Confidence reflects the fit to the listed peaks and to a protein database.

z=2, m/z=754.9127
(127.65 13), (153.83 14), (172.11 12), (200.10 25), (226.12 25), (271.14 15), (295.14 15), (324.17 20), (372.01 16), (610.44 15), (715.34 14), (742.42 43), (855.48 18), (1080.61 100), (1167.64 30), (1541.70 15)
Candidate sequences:
- QAAASPGALPAALQSR (very likely)
Mods: none
Chemical formula: C64H109N21O21
Calculated mass: 1507.8107 Da
Mass error: +0.1 ppm
Intensity explained: 69%
Backbone bonds with an ion: 5 of 15
Source protein: Uncharacterized protein (CHLRE_03g148300v5, A0A2K3DVI2)
Position in protein: 331-346
Precursor neutral mass: 1507.811 Da
Residues whose order the peaks leave open: Q1-A2, P6-L9, P10-R16
Ions assigned: 742.42 -> y7, 1080.61 -> y11, 1167.64 -> y12, 200.10 -> b2, 271.14 -> b3, 324.17 -> b4-H2O, 172.11 -> a2, 226.12 -> int. PGA

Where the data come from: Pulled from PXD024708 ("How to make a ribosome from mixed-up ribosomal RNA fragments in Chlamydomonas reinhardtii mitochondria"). This sample is of Chlamydomonas reinhardtii origin. Digestion: trypsin. The peptides were measured on Q Exactive.